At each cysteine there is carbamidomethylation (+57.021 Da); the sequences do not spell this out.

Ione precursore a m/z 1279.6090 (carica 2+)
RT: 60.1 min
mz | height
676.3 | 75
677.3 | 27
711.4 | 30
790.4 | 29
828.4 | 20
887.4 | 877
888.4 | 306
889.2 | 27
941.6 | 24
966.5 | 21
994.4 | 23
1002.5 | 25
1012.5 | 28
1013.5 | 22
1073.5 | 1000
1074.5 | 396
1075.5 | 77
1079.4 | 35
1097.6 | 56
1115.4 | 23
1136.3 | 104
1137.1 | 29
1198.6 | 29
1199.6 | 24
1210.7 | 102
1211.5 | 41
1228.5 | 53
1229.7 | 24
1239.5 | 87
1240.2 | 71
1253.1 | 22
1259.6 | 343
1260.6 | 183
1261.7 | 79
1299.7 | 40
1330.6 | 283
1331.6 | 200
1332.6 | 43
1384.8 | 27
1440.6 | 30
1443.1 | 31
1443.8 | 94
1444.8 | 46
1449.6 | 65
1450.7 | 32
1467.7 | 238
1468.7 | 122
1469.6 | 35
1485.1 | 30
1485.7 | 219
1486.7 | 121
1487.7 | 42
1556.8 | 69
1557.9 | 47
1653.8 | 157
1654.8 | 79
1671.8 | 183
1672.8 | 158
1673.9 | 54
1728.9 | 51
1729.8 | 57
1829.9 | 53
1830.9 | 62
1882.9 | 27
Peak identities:
676.3,y_5
790.4,y_6
1073.5,y_8
1259.6,y_9
1330.6,y_10
1443.8,y_11
1556.8,y_12
1728.9,y_14
1829.9,y_15
1136.3,y_19++
1002.5,b_10
1228.5,b_12
1299.7,b_13
1485.7,b_14
1882.9,b_17
711.4,b_7-H2O
1097.6,b_11-H2O
1210.7,b_12-H2O
1467.7,b_14-H2O
1653.8,b_15-H2O
887.4,y_7 or b_9
1671.8,b_15 or y_13
677.3,y_5 M+1
1074.5,y_8 M+1
1211.5,b_12-H2O M+1
1229.7,b_12 M+1
1260.6,y_9 M+1
1331.6,y_10 M+1
1444.8,y_11 M+1
1468.7,b_14-H2O M+1
1486.7,b_14 M+1
1557.9,y_12 M+1
1729.8,y_14 M+1
1830.9,y_15 M+1
Top hit: EGTPASWTGDLLAWWPNPQEFR
Estimated probability: 0.99
Precursor error: +0.3 ppm
Intensity explained: 78%
Cleavages seen: 10 of 21
Observed mass: 2557.203 Da
Order taken from the database: E1-T3, P4-W7, G9-D10, W15-P16, P18-R22

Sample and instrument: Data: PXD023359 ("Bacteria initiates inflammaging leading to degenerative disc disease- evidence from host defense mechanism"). Origin (species): Homo sapiens. Experimental condition: clinical group: herniated disc. Protein digestion was performed with trypsin. Mass spectrometer: LTQ Orbitrap Velos. Fragmentation method: CID. Fragment tolerance: 0.5 m/z.